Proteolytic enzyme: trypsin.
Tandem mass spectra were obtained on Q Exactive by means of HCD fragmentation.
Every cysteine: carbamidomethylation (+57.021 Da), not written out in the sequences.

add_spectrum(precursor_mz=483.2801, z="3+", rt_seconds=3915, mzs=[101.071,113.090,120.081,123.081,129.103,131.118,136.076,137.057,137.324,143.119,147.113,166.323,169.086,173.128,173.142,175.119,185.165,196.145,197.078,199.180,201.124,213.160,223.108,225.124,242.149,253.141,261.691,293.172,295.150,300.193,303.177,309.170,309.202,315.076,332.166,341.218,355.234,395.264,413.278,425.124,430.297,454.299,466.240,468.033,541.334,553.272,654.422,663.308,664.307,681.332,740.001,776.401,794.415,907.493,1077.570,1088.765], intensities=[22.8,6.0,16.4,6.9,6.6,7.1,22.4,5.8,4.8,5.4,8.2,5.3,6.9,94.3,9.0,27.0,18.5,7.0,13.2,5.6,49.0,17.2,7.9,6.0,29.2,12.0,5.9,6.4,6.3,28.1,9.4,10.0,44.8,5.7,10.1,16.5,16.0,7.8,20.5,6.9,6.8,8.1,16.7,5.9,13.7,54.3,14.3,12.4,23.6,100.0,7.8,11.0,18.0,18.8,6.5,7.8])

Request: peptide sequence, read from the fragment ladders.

With a charge of 3+, the precursor at m/z 483.2801 amounts to 1446.818 Da as a neutral molecule.

Here is the y series, read from the C-terminus and starting from water plus a proton (19.018):
y1 175.119: +156.101 = R
y2 303.177: +128.058 = Q
y3 466.240: +163.063 = Y
y4 553.272: +87.032 = S
y5 681.332: +128.060 = Q
y6 794.415: +113.083 = L/I
y7 907.493: +113.078 = L/I
Gap between the last y ion and the whole peptide (MH+): 540.33 = an unresolved gap

Stepping through the b ions from the N-terminus, beginning from a proton (1.007):
b2 201.124: +200.117 = maybe L/I + S, or T + V; order not shown
b3 300.193: +99.069 = V
b4 413.278: +113.085 = L/I
b5 541.334: +128.056 = Q
b6 654.422: +113.088 = L/I

These singly charged ions give only part of the sequence: (200.117 Da)VLQLLQSYQR. Each L may be isoleucine.

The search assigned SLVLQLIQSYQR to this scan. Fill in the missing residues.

200.117: SL, 200.116 by calculation
The whole peptide comes to 1446.819 Da, against 1446.818 measured.

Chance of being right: 99%
Labelled peaks: y5+ at 681.332; a2+ at 173.128; y4+ at 553.272; b2+ at 201.124; LQ internal at 242.149; b3+ at 300.193; y1+ at 175.119; y5-NH3+ at 664.307; immonium Q at 101.071; immonium Y at 136.076; b4+ at 413.278; y7+ at 907.493; LV-CO internal at 185.165; y6+ at 794.415; LV internal at 213.160; y3+ at 466.240; VLQ internal at 341.218; LQL internal at 355.234; b6+ at 654.422; b5+ at 541.334; y6-H2O+ at 776.401; y5-H2O++ at 332.166; y2+ at 303.177; LVLQ internal at 454.299; b4-H2O+ at 395.264